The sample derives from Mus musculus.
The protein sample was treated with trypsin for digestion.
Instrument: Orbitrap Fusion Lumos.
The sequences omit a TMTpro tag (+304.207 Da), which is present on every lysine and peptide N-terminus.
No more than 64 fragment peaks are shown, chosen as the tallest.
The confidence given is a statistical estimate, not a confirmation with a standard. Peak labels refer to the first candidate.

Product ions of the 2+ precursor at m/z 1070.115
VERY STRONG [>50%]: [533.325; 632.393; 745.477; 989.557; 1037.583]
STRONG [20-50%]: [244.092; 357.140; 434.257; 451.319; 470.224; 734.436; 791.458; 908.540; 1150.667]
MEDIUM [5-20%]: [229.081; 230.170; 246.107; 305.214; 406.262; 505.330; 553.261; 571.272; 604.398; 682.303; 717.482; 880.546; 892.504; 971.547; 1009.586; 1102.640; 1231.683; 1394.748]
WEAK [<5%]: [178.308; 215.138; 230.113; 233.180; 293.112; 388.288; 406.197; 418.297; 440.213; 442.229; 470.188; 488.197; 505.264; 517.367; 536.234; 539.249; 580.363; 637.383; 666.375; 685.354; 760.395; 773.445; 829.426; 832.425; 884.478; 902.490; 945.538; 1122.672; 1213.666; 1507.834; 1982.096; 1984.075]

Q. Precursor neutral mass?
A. The neutral mass is 2138.215 Da, from (m/z − 1.00728) × 2.

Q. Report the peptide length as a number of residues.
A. Its length is 14 residues.

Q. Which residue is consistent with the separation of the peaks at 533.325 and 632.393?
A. The distance between the peaks is 99.068, which fits the residue mass of valine (V), 99.068.

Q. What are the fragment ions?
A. 451.32 [y1], 580.36 [y2], 637.38 [y3], 734.44 [y4], 791.46 [y5], 892.50 [y6], 989.56 [y7], 1102.64 [y8], 1231.68 [y9], 1394.75 [y10], 1507.83 [y11], 434.26 [b1], 533.33 [b2], 632.39 [b3], 745.48 [b4], 908.54 [b5], 1037.58 [b6], 1150.67 [b7], 773.45 [y5-18], 971.55 [y7-18], 1213.67 [y9-18], 406.26 [a1], 505.33 [a2], 604.40 [a3], 717.48 [a4], 880.55 [a5], 1009.59 [a6], 1122.67 [a7], 293.11 [YE internal], 406.20 [LYE internal], 505.26 [VLYE internal], 539.25 [PTGPGE internal], 305.21 [tag ion]

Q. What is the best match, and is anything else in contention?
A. EVVLYEIPTGPGEK (99%)

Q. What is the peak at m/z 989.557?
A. m/z 989.557: y7, the last 7 residues (PTGPGEK), charge 1+.

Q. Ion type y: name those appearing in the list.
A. y1, y2, y3, y4, y5, y6, y7, y8, y9, y10 and y11.

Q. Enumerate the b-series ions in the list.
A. b1, b2, b3, b4, b5, b6 and b7.

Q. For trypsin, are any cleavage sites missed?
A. Zero missed sites.